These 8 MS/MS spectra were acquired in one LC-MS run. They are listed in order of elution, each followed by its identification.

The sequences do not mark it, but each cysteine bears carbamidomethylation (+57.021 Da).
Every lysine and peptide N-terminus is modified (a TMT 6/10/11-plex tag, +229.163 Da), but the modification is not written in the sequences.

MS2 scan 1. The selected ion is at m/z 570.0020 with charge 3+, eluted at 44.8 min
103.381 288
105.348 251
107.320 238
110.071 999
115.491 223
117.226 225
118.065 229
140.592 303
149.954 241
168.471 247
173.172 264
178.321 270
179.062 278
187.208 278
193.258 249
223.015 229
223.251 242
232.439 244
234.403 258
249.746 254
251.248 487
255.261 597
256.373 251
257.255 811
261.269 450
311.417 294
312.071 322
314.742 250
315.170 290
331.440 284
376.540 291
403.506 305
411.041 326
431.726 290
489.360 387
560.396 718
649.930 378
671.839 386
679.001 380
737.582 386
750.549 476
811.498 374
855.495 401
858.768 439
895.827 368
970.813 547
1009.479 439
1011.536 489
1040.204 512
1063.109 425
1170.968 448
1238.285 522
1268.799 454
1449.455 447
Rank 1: HTTGSALGGHAIK (probable, 90%)
Intensity explained: 15%
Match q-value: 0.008
Precursor neutral mass: 1706.984 Da
Order taken from the database: H1-L7, I12-K13
Peak annotations:
y2: 489.360
y3: 560.396
y6: 811.498
b9: 1011.536
imm H: 110.071

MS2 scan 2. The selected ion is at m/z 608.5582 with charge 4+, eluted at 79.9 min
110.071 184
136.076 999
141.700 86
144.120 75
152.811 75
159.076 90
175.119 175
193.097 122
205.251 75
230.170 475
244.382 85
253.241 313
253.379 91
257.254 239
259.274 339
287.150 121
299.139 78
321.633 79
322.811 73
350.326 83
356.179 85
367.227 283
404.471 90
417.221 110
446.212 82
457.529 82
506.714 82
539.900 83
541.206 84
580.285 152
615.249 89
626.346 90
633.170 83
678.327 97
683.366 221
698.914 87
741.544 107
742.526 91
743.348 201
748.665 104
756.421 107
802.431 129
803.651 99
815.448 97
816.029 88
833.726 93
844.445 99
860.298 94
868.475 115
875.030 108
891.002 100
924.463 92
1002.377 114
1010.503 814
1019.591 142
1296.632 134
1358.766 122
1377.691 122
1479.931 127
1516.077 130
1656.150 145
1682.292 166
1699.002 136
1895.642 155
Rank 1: HTGTGYSANFRPAVYYNQR (probable, 90%)
Intensity explained: 38%
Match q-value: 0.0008
Precursor neutral mass: 2430.204 Da
Order taken from the database: T2-T4, Y6-R11, P12-V14, N17-Q18
Peak annotations:
y1: 175.119
y3: 417.221
y4: 580.285
y5: 743.348
y8: 1010.503
b1: 367.227
b4: 626.346
b5: 683.366
imm H: 110.071
imm Y: 136.076
cleaved tag: 230.170

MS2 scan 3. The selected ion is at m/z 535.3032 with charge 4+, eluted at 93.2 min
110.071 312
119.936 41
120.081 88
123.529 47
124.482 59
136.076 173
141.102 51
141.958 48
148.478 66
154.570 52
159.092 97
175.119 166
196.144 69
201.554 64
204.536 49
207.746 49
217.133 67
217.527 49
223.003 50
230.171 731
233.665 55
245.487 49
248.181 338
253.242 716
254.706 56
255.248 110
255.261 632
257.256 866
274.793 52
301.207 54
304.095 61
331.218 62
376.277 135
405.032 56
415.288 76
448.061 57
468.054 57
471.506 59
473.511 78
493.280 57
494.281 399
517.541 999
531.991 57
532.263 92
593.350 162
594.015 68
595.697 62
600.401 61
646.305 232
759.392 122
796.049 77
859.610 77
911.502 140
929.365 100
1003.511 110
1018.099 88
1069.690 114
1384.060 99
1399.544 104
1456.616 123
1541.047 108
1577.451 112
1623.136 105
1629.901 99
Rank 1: TYVQGKPFINYGHR (confident, 99%)
Intensity explained: 27%
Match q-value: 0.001
Precursor neutral mass: 2137.184 Da
Order taken from the database: Q4-K6, P7-F8, Y11-H13
Peak annotations:
y1: 175.119
y4: 532.263
y5: 646.305
y6: 759.392
y8: 1003.511
b1: 331.218
b2: 494.281
b3: 593.350
imm H: 110.071
imm F: 120.081
imm Y: 136.076
cleaved tag: 230.171

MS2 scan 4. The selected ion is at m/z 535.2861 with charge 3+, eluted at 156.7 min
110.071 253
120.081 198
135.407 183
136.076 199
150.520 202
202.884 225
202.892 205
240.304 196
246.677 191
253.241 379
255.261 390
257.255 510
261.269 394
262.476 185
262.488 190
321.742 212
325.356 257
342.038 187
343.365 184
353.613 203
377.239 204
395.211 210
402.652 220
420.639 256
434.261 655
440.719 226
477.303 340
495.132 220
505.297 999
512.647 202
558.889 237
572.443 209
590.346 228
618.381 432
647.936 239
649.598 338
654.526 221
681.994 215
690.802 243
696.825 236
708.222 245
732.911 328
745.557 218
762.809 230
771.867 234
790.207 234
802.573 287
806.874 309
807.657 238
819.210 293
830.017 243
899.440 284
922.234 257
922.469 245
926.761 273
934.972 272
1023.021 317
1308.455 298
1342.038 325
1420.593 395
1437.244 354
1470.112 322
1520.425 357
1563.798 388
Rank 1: FGALSQNSFFTR (probable, 90%)
Intensity explained: 17%
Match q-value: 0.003
Precursor neutral mass: 1602.836 Da
Order taken from the database: Q6-R12
Peak annotations:
y7: 899.440
b1: 377.239
b2: 434.261
b3: 505.297
b4: 618.381
a3: 477.303
imm F: 120.081

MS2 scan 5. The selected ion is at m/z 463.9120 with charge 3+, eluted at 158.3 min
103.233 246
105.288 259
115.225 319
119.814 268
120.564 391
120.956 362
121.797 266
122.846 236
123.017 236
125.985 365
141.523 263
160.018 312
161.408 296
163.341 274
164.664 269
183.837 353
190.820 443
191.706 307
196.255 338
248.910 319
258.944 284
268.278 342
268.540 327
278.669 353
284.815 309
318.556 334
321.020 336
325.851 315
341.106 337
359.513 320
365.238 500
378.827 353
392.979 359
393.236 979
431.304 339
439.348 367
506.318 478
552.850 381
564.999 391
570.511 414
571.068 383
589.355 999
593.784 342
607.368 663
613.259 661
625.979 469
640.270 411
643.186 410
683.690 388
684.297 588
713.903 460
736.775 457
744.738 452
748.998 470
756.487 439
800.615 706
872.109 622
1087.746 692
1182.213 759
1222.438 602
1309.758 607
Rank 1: YLTVACMFR (confident, 99%)
Intensity explained: 19%
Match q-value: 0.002
Precursor neutral mass: 1388.714 Da
Order taken from the database: C6-R9
Peak annotations:
y4: 613.259
y5: 684.297
b1: 393.236
b2: 506.318
b3: 607.368
b3-18: 589.355
a1: 365.238

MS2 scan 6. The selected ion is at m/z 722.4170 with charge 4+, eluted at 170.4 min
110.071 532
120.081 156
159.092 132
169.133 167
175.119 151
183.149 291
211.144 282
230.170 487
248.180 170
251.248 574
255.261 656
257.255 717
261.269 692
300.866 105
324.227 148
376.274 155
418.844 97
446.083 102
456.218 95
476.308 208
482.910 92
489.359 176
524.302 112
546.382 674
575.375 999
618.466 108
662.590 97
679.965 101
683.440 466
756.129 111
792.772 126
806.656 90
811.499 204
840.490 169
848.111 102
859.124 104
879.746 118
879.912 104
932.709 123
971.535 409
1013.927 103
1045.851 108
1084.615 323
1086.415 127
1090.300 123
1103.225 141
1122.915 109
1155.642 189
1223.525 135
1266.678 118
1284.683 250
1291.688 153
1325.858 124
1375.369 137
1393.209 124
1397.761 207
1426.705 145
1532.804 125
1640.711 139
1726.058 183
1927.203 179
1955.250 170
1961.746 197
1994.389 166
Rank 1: VFVHGAAATPVPLIEALCQHGLK (confident, 99%)
Intensity explained: 41%
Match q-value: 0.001
Precursor neutral mass: 2885.639 Da
Order taken from the database: V1-F2, H4-A6, A7-L13
Peak annotations:
y1: 376.274
y2: 489.359
y3: 546.382
y4: 683.440
y5: 811.499
y6: 971.535
y7: 1084.615
y8: 1155.642
y9: 1284.683
y10: 1397.761
b2: 476.308
b3: 575.375
b6: 840.490
y9-18: 1266.678
internal PLI: 324.227
imm H: 110.071
imm F: 120.081
cleaved tag: 230.170

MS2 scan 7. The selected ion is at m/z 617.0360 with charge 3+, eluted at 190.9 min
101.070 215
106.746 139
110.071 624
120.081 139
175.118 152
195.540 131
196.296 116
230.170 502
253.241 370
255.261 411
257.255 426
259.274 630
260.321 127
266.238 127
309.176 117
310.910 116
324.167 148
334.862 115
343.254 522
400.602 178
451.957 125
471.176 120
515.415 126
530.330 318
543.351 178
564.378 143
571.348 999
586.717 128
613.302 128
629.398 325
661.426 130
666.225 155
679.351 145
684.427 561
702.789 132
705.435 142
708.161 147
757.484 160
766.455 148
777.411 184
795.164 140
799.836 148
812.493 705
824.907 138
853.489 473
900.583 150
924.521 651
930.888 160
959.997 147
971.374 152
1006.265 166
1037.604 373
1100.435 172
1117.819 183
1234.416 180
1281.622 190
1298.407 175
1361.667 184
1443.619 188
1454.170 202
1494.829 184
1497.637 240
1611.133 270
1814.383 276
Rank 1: LPMLQLASHVILER (confident, 99%)
Intensity explained: 44%
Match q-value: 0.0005
Precursor neutral mass: 1848.086 Da
Order taken from the database: P2-M3, I11-E13
Peak annotations:
y1: 175.118
y4: 530.330
y5: 629.398
y6: 766.455
y7: 853.489
y8: 924.521
y9: 1037.604
b1: 343.254
b3: 571.348
b4: 684.427
b5: 812.493
a3: 543.351
internal SHV: 324.167
imm Q: 101.070
imm H: 110.071
cleaved tag: 230.170

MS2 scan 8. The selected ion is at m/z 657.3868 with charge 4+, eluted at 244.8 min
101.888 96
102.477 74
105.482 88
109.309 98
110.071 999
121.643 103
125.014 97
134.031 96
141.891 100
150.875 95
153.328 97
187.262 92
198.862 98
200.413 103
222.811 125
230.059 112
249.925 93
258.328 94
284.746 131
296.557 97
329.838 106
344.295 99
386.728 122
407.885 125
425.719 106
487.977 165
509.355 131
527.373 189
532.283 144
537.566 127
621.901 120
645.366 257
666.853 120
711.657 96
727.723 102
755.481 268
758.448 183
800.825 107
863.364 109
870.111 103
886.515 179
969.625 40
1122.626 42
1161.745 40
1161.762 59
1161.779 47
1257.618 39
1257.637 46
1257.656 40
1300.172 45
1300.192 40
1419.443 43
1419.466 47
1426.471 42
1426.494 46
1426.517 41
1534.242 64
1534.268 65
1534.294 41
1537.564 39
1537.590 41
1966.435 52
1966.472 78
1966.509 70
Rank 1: ALILDTIHAIDVVHQLLQAGTR (probable, 90%)
Intensity explained: 35%
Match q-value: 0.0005
Precursor neutral mass: 2625.518 Da
Order taken from the database: A1-I3, L4-D5, T6-I7, H8-V12, V13-H14, Q18-R22
Peak annotations:
y5: 532.283
y6: 645.366
y7: 758.448
y8: 886.515
y10: 1122.626
b3: 527.373
b5: 755.481
b7: 969.625
b3-18: 509.355
imm H: 110.071

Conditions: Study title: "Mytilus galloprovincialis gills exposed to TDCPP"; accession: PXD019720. Origin (species): Mytilus galloprovincialis. Conditions of this sample: run type: fraction series; material: gills; mixed conditions: control, solvent control (acetone) and TDCPP 10 µg/L at 7 and 28 days; extract: high pH reversed-phase peptide fraction; fraction: fraction 8. Digestion enzyme: trypsin. Instrument for these spectra: LTQ Orbitrap Elite.